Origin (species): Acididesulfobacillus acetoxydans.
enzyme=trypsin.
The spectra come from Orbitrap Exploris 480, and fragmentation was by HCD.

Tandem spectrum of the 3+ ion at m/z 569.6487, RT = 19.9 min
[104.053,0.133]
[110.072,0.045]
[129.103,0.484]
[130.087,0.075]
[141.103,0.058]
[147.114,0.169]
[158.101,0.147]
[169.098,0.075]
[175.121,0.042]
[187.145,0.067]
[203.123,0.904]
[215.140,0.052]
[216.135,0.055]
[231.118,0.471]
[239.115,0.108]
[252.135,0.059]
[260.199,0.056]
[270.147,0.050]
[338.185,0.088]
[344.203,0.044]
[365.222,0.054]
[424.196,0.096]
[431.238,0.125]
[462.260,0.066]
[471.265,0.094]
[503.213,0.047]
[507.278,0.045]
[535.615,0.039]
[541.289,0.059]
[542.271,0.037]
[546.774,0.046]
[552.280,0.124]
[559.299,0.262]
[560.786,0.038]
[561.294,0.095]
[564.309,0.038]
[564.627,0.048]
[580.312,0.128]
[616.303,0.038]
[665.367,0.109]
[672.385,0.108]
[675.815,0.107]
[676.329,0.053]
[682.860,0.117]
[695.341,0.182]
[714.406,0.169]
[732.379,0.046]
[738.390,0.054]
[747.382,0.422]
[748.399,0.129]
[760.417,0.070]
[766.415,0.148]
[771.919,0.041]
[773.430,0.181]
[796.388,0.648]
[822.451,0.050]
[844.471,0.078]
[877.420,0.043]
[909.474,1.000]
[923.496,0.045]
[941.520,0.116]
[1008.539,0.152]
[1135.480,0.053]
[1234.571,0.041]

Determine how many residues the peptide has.
Number of residues: 16.

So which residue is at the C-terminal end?
Arginine, symbol R.

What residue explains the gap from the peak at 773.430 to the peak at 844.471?
The distance between the peaks is 71.041, which fits the residue mass of alanine (A), 71.037.

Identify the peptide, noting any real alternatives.
#1 THVVDLTPATIQANAR, 0.99

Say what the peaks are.
110.07 = Imm-H, 175.12 = y1, 239.12 = b2, 252.14 = internal TPA-H2O, 270.15 = internal TPA, 338.19 = b3, 431.24 = y4, 462.26 = y9-H2O^2+, 471.27 = y9^2+, 542.27 = y5-NH3, 552.28 = b5, 559.30 = y5, 665.37 = b6, 672.39 = y6, 748.40 = b7-H2O, 766.42 = b7, 773.43 = y7, 844.47 = y8, 941.52 = y9

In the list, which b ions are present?
b2, b3, b5, b6 and b7.

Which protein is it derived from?
Glucosamine-6-phosphate deaminase (nagB, A0A8S0W452), residues 152 to 167.